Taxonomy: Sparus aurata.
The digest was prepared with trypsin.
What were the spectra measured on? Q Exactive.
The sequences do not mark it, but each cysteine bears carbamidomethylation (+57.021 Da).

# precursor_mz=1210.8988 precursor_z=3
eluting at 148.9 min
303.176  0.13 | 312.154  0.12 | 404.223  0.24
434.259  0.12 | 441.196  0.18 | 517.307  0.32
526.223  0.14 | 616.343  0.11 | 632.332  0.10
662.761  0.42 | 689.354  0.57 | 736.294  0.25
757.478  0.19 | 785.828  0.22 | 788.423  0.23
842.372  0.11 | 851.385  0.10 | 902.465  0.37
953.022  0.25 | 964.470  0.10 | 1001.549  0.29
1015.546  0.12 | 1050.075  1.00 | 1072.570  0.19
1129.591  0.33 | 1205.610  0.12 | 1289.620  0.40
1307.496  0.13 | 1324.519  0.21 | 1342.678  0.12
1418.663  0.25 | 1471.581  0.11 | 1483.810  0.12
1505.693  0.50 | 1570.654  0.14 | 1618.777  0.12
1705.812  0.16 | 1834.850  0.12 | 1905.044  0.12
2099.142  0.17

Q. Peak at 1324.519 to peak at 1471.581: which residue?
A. gap=147.062; residue=phenylalanine (F); residue mass=147.068

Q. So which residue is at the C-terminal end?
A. Arginine (R).

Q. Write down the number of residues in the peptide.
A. Peptide length = 33 residues.

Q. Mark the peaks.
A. 303.176 -> y(2); 404.223 -> y(3); 517.307 -> y(4); 632.332 -> y(5); 689.354 -> y(6); 788.423 -> y(7); 902.465 -> y(8); 1015.546 -> y(9); 1072.570 -> y(10); 1129.591 -> y(11); 1289.620 -> y(12); 1418.663 -> y(13); 1505.693 -> y(14); 1618.777 -> y(15); 1705.812 -> y(16); 1834.850 -> y(17); 1324.519 -> b(12); 1471.581 -> b(13); 1570.654 -> b(14); 526.223 -> b(5)-NH3; 1307.496 -> b(12)-NH3

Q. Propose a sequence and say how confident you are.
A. QTGQQSCYGDQAFVLLESLSECGGLNVGDLTQR
Assignment confidence: confident, 99%

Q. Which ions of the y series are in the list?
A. y2, y3, y4, y5, y6, y7, y8, y9, y10, y11, y12, y13, y14, y15, y16 and y17.

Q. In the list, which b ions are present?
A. b12, b13 and b14.